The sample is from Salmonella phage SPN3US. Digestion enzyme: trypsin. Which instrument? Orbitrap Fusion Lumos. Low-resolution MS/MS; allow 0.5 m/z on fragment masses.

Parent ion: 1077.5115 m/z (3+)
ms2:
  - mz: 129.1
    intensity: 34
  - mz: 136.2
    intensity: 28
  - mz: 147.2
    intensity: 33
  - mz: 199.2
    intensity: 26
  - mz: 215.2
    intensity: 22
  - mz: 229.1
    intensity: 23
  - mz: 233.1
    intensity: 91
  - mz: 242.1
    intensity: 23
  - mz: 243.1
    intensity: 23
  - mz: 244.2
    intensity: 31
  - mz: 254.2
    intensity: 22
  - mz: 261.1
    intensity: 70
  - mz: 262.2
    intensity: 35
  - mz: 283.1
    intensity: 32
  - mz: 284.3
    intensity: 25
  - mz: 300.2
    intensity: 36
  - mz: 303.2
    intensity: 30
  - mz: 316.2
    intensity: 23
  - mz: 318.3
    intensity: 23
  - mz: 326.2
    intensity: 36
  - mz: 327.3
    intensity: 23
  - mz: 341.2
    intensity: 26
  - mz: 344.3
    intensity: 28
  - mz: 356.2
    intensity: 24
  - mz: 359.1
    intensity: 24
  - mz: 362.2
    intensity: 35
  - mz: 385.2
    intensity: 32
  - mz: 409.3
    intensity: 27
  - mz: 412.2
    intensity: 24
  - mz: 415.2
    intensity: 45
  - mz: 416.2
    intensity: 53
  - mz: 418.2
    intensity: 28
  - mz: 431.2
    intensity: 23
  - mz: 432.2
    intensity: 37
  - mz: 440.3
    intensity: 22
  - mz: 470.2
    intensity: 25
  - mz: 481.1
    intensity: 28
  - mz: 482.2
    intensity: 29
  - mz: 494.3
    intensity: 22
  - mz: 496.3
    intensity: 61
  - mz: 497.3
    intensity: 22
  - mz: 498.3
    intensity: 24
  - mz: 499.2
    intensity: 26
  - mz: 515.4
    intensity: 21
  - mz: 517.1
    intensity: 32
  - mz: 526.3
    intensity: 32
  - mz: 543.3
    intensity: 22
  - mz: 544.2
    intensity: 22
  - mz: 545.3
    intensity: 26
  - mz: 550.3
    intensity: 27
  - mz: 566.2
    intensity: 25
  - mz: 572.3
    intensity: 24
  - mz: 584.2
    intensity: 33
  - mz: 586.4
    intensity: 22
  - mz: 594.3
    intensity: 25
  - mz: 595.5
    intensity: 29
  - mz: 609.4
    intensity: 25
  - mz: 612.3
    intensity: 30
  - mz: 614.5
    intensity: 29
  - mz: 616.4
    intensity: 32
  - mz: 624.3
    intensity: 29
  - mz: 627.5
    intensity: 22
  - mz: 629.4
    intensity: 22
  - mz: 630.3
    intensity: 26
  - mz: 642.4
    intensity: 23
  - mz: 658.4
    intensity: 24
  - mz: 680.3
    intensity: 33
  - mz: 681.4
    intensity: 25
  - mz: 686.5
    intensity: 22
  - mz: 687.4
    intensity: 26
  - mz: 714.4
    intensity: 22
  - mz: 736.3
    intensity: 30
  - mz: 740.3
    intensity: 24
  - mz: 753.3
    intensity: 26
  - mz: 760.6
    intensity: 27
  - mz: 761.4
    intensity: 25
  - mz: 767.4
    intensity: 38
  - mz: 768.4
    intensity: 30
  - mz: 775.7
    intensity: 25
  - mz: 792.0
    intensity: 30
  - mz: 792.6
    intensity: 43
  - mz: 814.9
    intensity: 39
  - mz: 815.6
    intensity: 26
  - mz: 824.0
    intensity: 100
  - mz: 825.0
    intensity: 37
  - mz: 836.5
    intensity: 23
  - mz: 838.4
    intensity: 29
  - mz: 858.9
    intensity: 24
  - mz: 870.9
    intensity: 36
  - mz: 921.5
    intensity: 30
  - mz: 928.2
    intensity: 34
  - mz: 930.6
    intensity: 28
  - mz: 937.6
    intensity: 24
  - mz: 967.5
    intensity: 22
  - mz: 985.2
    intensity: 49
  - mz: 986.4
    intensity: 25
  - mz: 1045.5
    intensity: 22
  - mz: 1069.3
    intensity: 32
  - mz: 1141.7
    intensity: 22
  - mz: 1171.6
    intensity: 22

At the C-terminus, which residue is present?
Lysine, K.

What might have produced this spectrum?
GGEDGTLQGMLELLGLPYTGSGVM[Oxidation]ASALSM[Oxidation]DK, near certain, 99%

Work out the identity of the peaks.
ion	m/z
y1-H2O	129.1
Imm-Y	136.2
y1	147.2
b3	244.2
y2	262.2
b4	359.1
y3	409.3
b5	416.2
y4	496.3
y4 13C	497.3
b6-H2O	499.2
b6	517.1
y5	609.4
b7-H2O	612.3
b7	630.3
y6	680.3
y7	767.4
y16^2	824.0
y8	838.4
y9-H2O	967.5
b21^2	1045.5
y11	1141.7
b12-NH3	1171.6

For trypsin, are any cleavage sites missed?
It has none.

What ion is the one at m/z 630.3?
Ion b7 is the peak at m/z 630.3: the first 7 residues (GGEDGTL), charge 1+.